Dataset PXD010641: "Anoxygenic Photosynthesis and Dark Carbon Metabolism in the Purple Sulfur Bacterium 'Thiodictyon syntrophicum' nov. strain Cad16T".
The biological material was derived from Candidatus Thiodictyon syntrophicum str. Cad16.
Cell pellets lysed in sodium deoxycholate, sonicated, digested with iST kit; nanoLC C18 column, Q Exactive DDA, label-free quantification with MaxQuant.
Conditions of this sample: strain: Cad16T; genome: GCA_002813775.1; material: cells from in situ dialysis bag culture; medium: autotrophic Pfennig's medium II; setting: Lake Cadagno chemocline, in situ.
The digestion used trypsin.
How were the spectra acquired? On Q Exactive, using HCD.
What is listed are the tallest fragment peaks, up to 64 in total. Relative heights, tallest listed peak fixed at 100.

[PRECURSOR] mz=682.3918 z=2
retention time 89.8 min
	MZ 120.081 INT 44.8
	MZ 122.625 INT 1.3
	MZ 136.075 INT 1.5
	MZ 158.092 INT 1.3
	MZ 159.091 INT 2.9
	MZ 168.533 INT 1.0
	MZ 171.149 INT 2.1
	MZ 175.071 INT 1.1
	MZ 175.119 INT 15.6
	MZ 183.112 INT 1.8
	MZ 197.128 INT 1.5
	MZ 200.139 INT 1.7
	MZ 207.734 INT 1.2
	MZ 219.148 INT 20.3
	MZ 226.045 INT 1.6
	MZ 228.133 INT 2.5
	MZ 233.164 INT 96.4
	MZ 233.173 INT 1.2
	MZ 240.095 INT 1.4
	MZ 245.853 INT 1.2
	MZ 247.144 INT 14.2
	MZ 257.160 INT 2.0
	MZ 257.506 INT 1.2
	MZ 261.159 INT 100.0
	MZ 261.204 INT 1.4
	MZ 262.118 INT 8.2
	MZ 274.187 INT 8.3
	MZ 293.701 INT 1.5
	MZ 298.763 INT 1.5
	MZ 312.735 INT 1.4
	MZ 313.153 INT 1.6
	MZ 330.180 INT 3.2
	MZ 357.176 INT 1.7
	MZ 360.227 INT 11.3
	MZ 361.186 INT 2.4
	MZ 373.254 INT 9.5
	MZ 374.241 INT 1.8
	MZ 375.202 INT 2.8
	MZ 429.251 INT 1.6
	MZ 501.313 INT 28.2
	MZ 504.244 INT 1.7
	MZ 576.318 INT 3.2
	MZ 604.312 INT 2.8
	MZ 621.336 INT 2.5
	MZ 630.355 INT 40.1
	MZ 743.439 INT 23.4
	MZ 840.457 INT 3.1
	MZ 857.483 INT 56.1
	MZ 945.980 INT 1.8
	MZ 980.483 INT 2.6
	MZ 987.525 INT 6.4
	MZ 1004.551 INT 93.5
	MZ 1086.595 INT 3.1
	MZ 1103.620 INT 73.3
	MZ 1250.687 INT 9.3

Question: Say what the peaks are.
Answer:
175.119	y1+
274.187	y2+
373.254	y3+
501.313	y4+
630.355	y5+
743.439	y6+
857.483	y7+
1004.551	y8+
1103.620	y9+
1250.687	y10+
261.159	b2+
360.227	b3+
621.336	b5+
158.092	y1-NH3+
257.160	y2-NH3+
840.457	y7-NH3+
987.525	y8-NH3+
1086.595	y9-NH3+
604.312	b5-NH3+
233.164	a2+
200.139	int. NL-CO
219.148	int. FV-CO
228.133	int. NL
247.144	int. FV
262.118	int. FN
357.176	int. NLE
361.186	int. VFN
375.202	int. FNL
504.244	int. FNLE
120.081	immonium F

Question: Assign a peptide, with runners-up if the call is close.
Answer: IFVFNLEQVVR (confidence 0.99)

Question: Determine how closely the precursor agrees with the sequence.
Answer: Error in ppm: +2.3 (calculated m/z 682.3903).